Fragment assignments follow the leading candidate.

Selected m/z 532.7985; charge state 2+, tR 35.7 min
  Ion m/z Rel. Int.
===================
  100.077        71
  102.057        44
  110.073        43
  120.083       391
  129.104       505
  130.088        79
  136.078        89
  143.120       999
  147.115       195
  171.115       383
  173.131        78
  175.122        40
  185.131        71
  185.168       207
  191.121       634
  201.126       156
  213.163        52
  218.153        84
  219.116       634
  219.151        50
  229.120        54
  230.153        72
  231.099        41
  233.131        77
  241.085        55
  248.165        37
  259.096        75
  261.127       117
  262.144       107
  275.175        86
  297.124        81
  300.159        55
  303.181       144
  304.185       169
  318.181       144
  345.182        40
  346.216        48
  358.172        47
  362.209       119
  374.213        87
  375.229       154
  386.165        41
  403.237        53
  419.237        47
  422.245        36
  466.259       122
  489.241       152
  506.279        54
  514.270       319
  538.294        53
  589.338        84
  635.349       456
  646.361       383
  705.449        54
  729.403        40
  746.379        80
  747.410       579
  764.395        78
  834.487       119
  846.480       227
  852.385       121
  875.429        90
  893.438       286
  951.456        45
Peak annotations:
| m/z | ion |
|---|---|
| 147.115 | y1 +K |
| 248.165 | y2 +T |
| 362.209 | y3 +N |
| 589.338 | y6 +GGI |
| 646.361 | y7 +G |
| 747.410 | y8 +T |
| 374.213 | y8++ |
| 846.480 | y9 +V |
| 219.116 | b2 +AF |
| 419.237 | b4 +VT |
| 129.104 | y1-H2O |
| 130.088 | y1-NH3 |
| 230.153 | y2-H2O |
| 345.182 | y3-NH3 |
| 729.403 | y8-H2O |
| 191.121 | a2 |
| 120.083 | imm. F |
Putative IDs:
1. AFVTGGGINTK (firm)
Elemental formula: C47H77N13O15; Monoisotopic mass: 1063.5662 Da; Intensity explained: 41%; Cleavages seen: 7 of 10; Stretches of unproven order: A1-F2, G6-I8
Probable co-eluting peptide: AVEEPYLDK (2+), giving b2 171.115, y2 262.144, b3 300.159, y3 375.229, y4 538.294, y5 635.349, y6 764.395, y7 893.438

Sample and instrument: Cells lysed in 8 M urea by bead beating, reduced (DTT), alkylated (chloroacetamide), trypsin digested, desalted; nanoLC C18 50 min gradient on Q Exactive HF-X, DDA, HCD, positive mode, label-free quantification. Sample details: material: bacterial cells; medium: meat simulation medium; time: exponential growth phase. Digest: trypsin. The measurements used Q Exactive HF-X as the mass spectrometer and HCD for fragmentation.